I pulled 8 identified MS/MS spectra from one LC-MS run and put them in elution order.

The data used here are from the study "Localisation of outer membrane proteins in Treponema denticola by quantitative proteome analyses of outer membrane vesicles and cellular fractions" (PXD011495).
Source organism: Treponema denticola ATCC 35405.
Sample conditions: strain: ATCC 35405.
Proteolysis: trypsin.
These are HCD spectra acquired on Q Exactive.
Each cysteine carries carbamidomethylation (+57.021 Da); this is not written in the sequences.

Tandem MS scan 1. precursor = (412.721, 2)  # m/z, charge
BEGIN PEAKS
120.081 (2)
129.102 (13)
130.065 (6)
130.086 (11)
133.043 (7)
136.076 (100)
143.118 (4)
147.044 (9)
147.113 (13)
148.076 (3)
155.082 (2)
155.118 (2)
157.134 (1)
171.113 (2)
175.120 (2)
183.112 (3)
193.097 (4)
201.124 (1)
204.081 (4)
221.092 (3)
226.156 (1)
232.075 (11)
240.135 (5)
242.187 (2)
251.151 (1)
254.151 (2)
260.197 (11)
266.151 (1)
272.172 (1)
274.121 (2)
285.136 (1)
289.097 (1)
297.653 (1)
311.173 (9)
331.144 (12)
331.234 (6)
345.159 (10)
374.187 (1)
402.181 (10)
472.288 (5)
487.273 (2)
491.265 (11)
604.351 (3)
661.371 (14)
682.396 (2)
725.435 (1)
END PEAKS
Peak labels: [(147.113, "y1"), (260.197, "y2"), (331.234, "y3"), (491.265, "y4"), (604.351, "y5"), (661.371, "y6"), (221.092, "b2"), (129.102, "y1-H2O"), (130.086, "y1-NH3"), (242.187, "y2-H2O"), (193.097, "a2"), (143.118, "internal GI-CO"), (171.113, "internal GI"), (204.081, "internal CA-CO"), (232.075, "internal CA"), (274.121, "internal IC"), (331.144, "internal GIC"), (345.159, "internal ICA"), (402.181, "internal GICA"), (133.043, "imm(C(cam))"), (136.076, "imm(Y)")]
Sequence: YGICALK
Conf.: 99%

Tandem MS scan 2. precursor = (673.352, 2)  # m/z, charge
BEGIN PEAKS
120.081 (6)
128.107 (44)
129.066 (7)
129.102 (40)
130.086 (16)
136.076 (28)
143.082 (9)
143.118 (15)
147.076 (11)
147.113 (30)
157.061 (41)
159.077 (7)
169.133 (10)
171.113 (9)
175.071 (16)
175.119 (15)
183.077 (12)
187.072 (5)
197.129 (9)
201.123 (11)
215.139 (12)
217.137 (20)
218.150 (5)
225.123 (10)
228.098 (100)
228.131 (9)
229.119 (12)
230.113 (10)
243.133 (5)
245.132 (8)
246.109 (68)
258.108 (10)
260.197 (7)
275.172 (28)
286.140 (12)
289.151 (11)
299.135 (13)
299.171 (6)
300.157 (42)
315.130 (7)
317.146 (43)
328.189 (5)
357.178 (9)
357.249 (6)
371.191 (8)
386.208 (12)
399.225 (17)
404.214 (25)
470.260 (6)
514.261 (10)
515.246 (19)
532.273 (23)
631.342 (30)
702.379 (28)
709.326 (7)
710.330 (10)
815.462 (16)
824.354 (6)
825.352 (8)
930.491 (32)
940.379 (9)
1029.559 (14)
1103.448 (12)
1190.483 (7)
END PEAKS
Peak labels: [(147.113, "y1"), (218.150, "y2"), (275.172, "y3"), (404.214, "y4"), (532.273, "y5"), (631.342, "y6"), (702.379, "y7"), (815.462, "y8"), (930.491, "y9"), (1029.559, "y10"), (175.071, "b2"), (246.109, "b3"), (317.146, "b4"), (129.102, "y1-H2O"), (130.086, "y1-NH3"), (201.123, "y2-NH3"), (386.208, "y4-H2O"), (514.261, "y5-H2O"), (515.246, "y5-NH3"), (157.061, "b2-H2O"), (228.098, "b3-H2O"), (299.135, "b4-H2O"), (147.076, "a2"), (289.151, "a4"), (129.066, "internal GA"), (143.082, "internal AA"), (143.118, "internal AV-CO"), (159.077, "internal SA"), (171.113, "internal AV"), (187.072, "internal EG"), (229.119, "internal DL"), (230.113, "internal SAA"), (258.108, "internal QE"), (286.140, "internal AVD"), (299.171, "internal AVQ"), (300.157, "internal DLA"), (315.130, "internal QEG"), (328.189, "internal VDL"), (357.178, "internal VQE"), (399.225, "internal AVDL")]
Sequence: SSAAVDLAVQEGAK
Conf.: 99%

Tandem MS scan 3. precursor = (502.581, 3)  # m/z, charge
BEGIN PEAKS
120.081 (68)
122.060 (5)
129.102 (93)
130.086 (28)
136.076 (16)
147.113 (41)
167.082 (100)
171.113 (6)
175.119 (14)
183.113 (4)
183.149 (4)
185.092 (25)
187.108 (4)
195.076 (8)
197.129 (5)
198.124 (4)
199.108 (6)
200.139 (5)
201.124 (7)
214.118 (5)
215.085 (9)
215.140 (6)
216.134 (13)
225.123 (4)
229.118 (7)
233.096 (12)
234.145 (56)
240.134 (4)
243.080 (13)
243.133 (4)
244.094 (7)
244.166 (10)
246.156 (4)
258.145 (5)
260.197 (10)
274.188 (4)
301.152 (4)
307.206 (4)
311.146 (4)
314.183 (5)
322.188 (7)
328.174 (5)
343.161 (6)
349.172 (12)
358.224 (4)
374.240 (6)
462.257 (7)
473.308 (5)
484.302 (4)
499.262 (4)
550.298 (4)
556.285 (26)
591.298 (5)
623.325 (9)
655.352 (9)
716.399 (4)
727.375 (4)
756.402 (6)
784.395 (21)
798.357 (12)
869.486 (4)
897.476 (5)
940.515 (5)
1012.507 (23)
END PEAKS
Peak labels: [(147.113, "y1"), (234.145, "y2"), (349.172, "y3"), (462.257, "y4"), (591.298, "y5"), (623.325, "y12²⁺"), (129.102, "y1-H2O"), (130.086, "y1-NH3"), (216.134, "y2-H2O"), (243.080, "b2-H2O"), (798.357, "b8-H2O"), (233.096, "a2"), (328.174, "internal GGGR")]
Sequence: EMGGGRLDVELDSK
Conf.: 90%

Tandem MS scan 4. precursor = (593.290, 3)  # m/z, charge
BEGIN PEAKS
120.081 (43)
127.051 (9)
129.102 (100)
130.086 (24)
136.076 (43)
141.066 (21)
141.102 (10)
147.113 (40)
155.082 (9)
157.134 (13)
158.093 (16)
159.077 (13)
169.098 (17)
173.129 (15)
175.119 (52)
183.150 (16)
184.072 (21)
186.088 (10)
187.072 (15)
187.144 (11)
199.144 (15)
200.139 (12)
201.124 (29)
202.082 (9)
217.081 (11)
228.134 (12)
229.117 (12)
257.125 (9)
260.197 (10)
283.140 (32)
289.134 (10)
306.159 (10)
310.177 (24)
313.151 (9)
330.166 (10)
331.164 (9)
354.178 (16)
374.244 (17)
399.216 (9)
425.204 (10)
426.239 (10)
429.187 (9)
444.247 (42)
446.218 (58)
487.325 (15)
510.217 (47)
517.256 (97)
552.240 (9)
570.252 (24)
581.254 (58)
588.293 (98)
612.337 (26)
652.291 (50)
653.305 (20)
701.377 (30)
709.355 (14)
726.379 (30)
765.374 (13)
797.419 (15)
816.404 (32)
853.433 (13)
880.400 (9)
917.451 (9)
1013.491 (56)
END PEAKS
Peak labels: [(175.119, "y1"), (306.159, "y2"), (510.217, "y4"), (581.254, "y5"), (652.291, "y6"), (765.374, "y7"), (880.400, "y8"), (331.164, "b3"), (444.247, "b4"), (612.337, "b6"), (726.379, "b7"), (797.419, "b8"), (399.216, "b8²⁺"), (1013.491, "b10"), (158.093, "y1-NH3"), (289.134, "y2-NH3"), (446.218, "y4-CH4SO"), (517.256, "y5-CH4SO"), (588.293, "y6-CH4SO"), (701.377, "y7-CH4SO"), (816.404, "y8-CH4SO"), (917.451, "y9-CH4SO"), (313.151, "b3-H2O"), (426.239, "b4-H2O"), (709.355, "b7-NH3"), (257.125, "internal ANA"), (283.140, "internal PAN"), (330.166, "internal TDL"), (354.178, "internal PANA"), (570.252, "internal PANATD")]
Sequence: KSDLPANATDLAAGM[Oxidation]MR
Conf.: 95%
Alternatives: KSDLPANATDLAAGMM[Oxidation]R (5%)

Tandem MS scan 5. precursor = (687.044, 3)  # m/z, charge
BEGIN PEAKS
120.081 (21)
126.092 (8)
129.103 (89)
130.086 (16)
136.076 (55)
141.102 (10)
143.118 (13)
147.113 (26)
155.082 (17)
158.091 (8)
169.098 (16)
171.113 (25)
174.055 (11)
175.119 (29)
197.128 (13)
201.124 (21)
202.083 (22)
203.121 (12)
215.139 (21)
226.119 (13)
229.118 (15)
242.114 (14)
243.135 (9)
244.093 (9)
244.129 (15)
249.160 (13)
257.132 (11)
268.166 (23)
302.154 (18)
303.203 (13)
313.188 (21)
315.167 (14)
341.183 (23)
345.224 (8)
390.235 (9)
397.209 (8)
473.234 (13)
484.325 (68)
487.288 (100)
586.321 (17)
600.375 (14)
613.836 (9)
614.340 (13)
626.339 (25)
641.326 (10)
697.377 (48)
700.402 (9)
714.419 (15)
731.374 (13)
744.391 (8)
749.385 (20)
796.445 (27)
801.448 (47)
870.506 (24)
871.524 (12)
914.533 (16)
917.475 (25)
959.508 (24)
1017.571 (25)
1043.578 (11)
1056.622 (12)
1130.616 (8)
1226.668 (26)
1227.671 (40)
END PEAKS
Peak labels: [(147.113, "y1"), (303.203, "y3"), (390.235, "y4"), (487.288, "y5"), (600.375, "y6"), (714.419, "y7"), (801.448, "y8"), (914.533, "y9"), (1043.578, "y10"), (749.385, "b7"), (917.475, "b9"), (129.103, "y1-H2O"), (130.086, "y1-NH3"), (731.374, "b7-H2O"), (249.160, "a2"), (226.119, "internal SGV-H2O"), (242.114, "internal PSG"), (244.129, "internal SGV"), (268.166, "internal PAV"), (315.167, "internal KAD"), (341.183, "internal PSGV"), (397.209, "internal PAVE"), (136.076, "imm(Y)")]
Sequence: LYKADASPAVEISNLPSGVK
Conf.: 99%
Apparently also in the isolation window: LGMVTSNEPGLYVAGSHGIR [z=3] - b2 171.113, y1 175.119, b3 302.154, y3 345.224, y6 626.339, y7 697.377, y8 796.445, y9 959.508, y12 1226.668

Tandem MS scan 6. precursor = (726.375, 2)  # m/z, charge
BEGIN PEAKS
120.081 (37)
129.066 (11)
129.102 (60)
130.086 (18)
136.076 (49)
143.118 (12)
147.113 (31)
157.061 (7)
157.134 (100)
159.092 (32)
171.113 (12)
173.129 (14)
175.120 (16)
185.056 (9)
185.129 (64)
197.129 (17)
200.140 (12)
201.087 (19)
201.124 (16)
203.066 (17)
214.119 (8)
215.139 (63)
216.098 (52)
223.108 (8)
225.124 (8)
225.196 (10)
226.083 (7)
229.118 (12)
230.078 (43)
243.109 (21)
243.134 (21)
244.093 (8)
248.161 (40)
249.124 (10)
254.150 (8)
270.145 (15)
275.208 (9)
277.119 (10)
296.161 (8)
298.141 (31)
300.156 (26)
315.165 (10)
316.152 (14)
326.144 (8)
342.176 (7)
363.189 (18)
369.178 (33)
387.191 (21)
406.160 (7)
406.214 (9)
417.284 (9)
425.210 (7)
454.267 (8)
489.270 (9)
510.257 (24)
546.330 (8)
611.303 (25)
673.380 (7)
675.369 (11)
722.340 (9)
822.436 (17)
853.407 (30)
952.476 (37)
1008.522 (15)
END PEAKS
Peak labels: [(147.113, "y1"), (248.161, "y2"), (363.189, "y3"), (510.257, "y4"), (611.303, "y5"), (853.407, "y7"), (952.476, "y8"), (185.129, "b2"), (300.156, "b3"), (387.191, "b4"), (129.102, "y1-H2O"), (130.086, "y1-NH3"), (722.340, "y6-NH3"), (369.178, "b4-H2O"), (157.134, "a2"), (298.141, "internal LDS-H2O"), (316.152, "internal LDS"), (342.176, "internal VNQ"), (120.081, "imm(F)")]
Sequence: ALDSIVNQTFDTK
Conf.: 99%

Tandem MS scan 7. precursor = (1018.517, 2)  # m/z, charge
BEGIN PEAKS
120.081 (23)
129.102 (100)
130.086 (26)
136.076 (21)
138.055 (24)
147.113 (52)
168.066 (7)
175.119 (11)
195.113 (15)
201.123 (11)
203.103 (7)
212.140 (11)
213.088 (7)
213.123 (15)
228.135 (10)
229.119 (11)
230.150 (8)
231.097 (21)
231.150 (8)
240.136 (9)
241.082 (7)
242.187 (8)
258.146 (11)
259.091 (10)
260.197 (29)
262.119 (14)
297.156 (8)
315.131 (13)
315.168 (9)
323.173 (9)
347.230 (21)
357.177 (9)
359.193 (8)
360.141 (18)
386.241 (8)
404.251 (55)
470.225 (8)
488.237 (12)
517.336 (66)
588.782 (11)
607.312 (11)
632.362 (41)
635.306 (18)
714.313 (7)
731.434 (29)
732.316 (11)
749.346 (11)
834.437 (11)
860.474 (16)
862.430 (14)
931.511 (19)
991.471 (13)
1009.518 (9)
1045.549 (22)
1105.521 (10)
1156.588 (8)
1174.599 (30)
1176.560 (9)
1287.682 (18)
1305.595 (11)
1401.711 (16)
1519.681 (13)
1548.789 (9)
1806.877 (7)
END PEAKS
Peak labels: [(147.113, "y1"), (260.197, "y2"), (347.230, "y3"), (404.251, "y4"), (517.336, "y5"), (632.362, "y6"), (731.434, "y7"), (860.474, "y8"), (931.511, "y9"), (1045.549, "y10"), (1174.599, "y11"), (1287.682, "y12"), (1401.711, "y13"), (1548.789, "y14"), (1806.877, "y16"), (230.150, "b2"), (359.193, "b3"), (488.237, "b4"), (635.306, "b5"), (749.346, "b6"), (862.430, "b7"), (991.471, "b8"), (1105.521, "b9"), (1176.560, "b10"), (588.782, "b10²⁺"), (1305.595, "b11"), (1519.681, "b13"), (129.102, "y1-H2O"), (130.086, "y1-NH3"), (242.187, "y2-H2O"), (386.241, "y4-H2O"), (1156.588, "y11-H2O"), (212.140, "b2-H2O"), (213.123, "b2-NH3"), (470.225, "b4-H2O"), (732.316, "b6-NH3"), (607.312, "a5"), (834.437, "a7"), (1009.518, "precursor-H2O²⁺"), (201.123, "internal SL"), (203.103, "internal TE-CO"), (213.088, "internal TE-H2O"), (228.135, "internal NL"), (229.119, "internal EV"), (231.097, "internal TE"), (240.136, "internal LGS-H2O"), (241.082, "internal EE-H2O"), (258.146, "internal LGS"), (259.091, "internal EE"), (262.119, "internal FN"), (315.131, "internal ENA"), (357.177, "internal NLE"), (360.141, "internal TEE"), (120.081, "imm(F)")]
Sequence: KTEEFNLENAEVDLGSLK
Conf.: 99%

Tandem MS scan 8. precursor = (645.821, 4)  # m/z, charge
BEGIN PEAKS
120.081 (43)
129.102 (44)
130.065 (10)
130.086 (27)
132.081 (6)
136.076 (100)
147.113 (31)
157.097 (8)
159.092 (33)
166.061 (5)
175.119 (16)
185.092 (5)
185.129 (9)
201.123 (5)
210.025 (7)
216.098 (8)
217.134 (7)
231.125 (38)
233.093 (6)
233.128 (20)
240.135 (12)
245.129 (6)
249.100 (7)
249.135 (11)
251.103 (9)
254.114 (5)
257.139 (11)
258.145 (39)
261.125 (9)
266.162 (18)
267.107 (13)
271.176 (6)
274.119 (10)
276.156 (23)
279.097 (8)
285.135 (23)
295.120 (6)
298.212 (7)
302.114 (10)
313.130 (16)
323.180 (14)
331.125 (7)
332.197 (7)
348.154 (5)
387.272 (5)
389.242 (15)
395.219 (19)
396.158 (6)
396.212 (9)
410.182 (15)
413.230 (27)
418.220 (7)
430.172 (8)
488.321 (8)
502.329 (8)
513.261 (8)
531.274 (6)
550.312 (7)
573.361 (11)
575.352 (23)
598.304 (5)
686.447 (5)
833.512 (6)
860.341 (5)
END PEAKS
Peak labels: [(147.113, "y1"), (276.156, "y2"), (389.242, "y3"), (502.329, "y4"), (573.361, "y5"), (686.447, "y6"), (833.512, "y7"), (550.312, "y9²⁺"), (266.162, "b2"), (413.230, "b3"), (129.102, "y1-H2O"), (130.086, "y1-NH3"), (258.145, "y2-H2O"), (249.135, "b2-NH3"), (395.219, "b3-H2O"), (185.129, "internal IA"), (216.098, "internal SQ"), (217.134, "internal FP-CO"), (233.093, "internal YS-H2O"), (233.128, "internal PY-CO"), (245.129, "internal FP"), (249.100, "internal EH-H2O"), (251.103, "internal YS"), (257.139, "internal HF-CO"), (261.125, "internal PY"), (267.107, "internal EH"), (274.119, "internal DW-CO"), (285.135, "internal HF"), (298.212, "internal IAL"), (302.114, "internal DW"), (331.125, "internal SQD"), (332.197, "internal FIA"), (348.154, "internal PYS"), (430.172, "internal QDW"), (120.081, "imm(F)"), (136.076, "imm(Y)"), (159.092, "imm(W)")]
Sequence: KHFPYSQDWYEHEFIALIEK
Conf.: 99%